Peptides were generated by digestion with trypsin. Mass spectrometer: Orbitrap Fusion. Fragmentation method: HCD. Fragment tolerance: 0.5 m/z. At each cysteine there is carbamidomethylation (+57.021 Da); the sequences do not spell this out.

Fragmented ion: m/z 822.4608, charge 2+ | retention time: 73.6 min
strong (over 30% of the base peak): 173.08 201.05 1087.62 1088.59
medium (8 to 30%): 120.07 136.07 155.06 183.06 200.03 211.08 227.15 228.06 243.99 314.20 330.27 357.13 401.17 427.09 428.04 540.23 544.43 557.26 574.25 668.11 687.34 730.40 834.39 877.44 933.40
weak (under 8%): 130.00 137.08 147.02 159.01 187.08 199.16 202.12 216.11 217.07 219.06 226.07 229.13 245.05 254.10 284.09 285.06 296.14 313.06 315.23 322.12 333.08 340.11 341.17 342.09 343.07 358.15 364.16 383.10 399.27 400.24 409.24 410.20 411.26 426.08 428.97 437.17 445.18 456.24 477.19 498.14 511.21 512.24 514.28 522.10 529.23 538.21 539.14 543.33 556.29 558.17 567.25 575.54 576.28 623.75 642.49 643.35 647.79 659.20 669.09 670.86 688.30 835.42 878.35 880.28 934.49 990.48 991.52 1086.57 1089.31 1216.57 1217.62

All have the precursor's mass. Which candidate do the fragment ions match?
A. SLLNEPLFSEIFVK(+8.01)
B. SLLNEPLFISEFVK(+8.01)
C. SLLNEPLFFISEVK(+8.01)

Result: A, SLLNEPLFSEIFVK(+8.01). The counts of b and y ions that match are 15 for A, 13 for B and 13 for C.

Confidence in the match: firm, 99%
Assignments: imm F at 120.07 | y1 at 155.06 | a2 at 173.08 | b2-18 at 183.06 | b2 at 201.05 | y2 at 254.10 | b3-18 at 296.14 | b3 at 314.20 | y3 at 401.17 | b4-17 at 411.26 | y4 at 514.28 | a5 at 529.23 | b5-18 at 539.14 | b5-17 at 540.23 | y9^2+ at 544.43 | b5 at 557.26 | b5 13C at 558.17 | y5 at 643.35 | y6 at 730.40 | y7 at 877.44 | y7 13C at 878.35 | y8 at 990.48 | y8 13C at 991.52 | y9 at 1087.62 | y9 13C at 1088.59 | y10 at 1216.57 | y10 13C at 1217.62